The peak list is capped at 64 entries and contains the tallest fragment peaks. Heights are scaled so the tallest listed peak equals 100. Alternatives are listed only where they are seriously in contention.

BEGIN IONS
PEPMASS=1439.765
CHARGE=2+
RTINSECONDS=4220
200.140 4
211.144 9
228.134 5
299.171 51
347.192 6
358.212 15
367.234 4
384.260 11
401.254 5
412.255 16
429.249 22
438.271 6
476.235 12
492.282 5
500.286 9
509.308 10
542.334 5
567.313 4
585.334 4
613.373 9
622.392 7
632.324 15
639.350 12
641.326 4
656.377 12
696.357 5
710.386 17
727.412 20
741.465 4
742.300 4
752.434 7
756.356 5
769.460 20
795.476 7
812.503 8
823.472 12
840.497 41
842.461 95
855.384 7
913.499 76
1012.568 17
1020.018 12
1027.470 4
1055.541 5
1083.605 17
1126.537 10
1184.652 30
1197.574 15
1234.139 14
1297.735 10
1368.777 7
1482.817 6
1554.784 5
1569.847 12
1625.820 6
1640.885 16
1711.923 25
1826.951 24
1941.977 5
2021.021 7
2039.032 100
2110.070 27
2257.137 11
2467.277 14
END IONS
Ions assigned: 347.192 -> y3 +AEK; 476.235 -> y4 +E; 632.324 -> y6 +GV; 842.461 -> y8 +PL; 913.499 -> y9 +A; 1012.568 -> y10 +V; 1083.605 -> y11 +A; 1184.652 -> y12 +T; 1297.735 -> y13 +I; 1368.777 -> y14 +A; 1482.817 -> y15 +N; 1569.847 -> y16 +S; 1640.885 -> y17 +A; 1711.923 -> y18 +A; 1826.951 -> y19 +N(deam); 1941.977 -> y20 +D; 2039.032 -> y21 +P; 1020.018 -> y21^2; 2110.070 -> y22 +A; 1055.541 -> y22^2; 2257.137 -> y23 +F; 2467.277 -> y25 +PL; 1234.139 -> y25^2; 299.171 -> b3 +ALN; 412.255 -> b4 +L; 509.308 -> b5 +P; 622.392 -> b6 +L; 769.460 -> b7 +F; 840.497 -> b8 +A; 2021.021 -> y21-H2O; 492.282 -> b5-NH3; 752.434 -> b7-NH3; 823.472 -> b8-NH3; 384.260 -> a4; 741.465 -> a7; 812.503 -> a8; 200.140 -> LN-CO internal; 211.144 -> LP internal; 228.134 -> LN internal; 358.212 -> PLF internal; 367.234 -> PLGV internal; 429.249 -> PLFA internal; 438.271 -> LNLP internal; 567.313 -> PLGVEA internal; 641.326 -> PLFAPD internal
Candidate sequences: {"ALNLPLFAPDN(deam)AASNAITAVAPLGVEAEK": 0.99}
Chemical formula: C129H208N32O42
Calculated monoisotopic mass: 2877.5124 Da
Explained intensity: 84%
Bond coverage: 22 of 28
Protein match: Soluble hydrogenase 42 kD subunit (sll1559, P74281)
Protein's organism: Synechocystis sp.
Neutral mass: 2877.515 Da
Stretches of unproven order: A1-N3, P22-L23, G24-V25, A27-K29

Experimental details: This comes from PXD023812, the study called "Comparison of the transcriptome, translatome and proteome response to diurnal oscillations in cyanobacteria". Sample origin: Synechocystis sp. PCC 6803 substr. GT-I. Conditions of this sample: strain: PCC 6803 substrain GT-I; material: cells; medium: BG-11; setting: turbidostat photobioreactor, artificial day-night light regime, 7% CO2. Digestion enzyme: trypsin. Fragmentation: HCD; instrument: Q Exactive HF.